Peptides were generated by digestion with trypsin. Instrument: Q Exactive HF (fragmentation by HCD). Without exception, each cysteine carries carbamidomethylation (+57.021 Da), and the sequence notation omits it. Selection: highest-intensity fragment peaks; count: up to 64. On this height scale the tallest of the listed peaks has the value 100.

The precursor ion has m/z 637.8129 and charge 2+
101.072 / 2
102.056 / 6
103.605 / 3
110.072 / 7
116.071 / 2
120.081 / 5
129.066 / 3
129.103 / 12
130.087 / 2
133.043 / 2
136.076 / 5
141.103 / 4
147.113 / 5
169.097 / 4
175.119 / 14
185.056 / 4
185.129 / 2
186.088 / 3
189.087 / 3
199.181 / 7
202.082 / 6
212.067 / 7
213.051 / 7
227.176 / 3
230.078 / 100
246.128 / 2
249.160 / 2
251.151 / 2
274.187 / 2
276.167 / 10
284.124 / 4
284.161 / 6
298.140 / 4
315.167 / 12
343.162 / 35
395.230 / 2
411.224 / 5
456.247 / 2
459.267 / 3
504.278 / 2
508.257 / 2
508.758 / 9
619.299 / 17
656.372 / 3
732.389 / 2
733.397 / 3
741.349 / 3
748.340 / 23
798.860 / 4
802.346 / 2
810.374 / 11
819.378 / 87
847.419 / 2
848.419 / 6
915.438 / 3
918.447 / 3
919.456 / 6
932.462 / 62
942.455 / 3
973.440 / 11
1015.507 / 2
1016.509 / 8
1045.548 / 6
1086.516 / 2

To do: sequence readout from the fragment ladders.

Converting the precursor at m/z 637.8129 (2+) to neutral mass gives 1273.611 Da.

y-ion series, C-terminus onward, starting at 19.018 (water plus a proton):
y1 175.119: +156.101 = R
y2 274.187: +99.068 = V
y4 459.267: +185.080 = a mass that would fit A + N, or G + Q
y5 619.299: +160.032 = C(+57.02)
y6 748.340: +129.041 = E
y7 819.378: +71.038 = A
y8 932.462: +113.084 = L/I
y9 1045.548: +113.086 = L/I
MH+ minus the last y ion: 229.07 = a mass that would fit D + N

Reading from the N-terminal end, the b series starts at a proton (1.007):
b2 230.078: +229.071 = a mass that would fit D + N
b3 343.162: +113.084 = L/I
b4 456.247: +113.085 = L/I

Putting the steps together: <229.071>LLAEC<185.080>VR. This is not a full sequence. L stands for leucine or isoleucine, which have the same mass.

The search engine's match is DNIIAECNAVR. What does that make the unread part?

Gap 229.071 -> DN (229.070)
Gap 185.080 -> NA (185.080)
Whole peptide: calculated 1273.608 Da, measured 1273.611.

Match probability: 0.99
Fragment annotation:
mz,ion
175.12,y1
274.19,y2
459.27,y4
619.30,y5
748.34,y6
819.38,y7
932.46,y8
1045.55,y9
230.08,b2
343.16,b3
456.25,b4
802.35,y7-NH3
915.44,y8-NH3
212.07,b2-H2O
213.05,b2-NH3
202.08,a2
315.17,a3
185.13,internal IA
186.09,internal NA
199.18,internal II-CO
227.18,internal II
102.06,immonium E
133.04,immonium C(cam)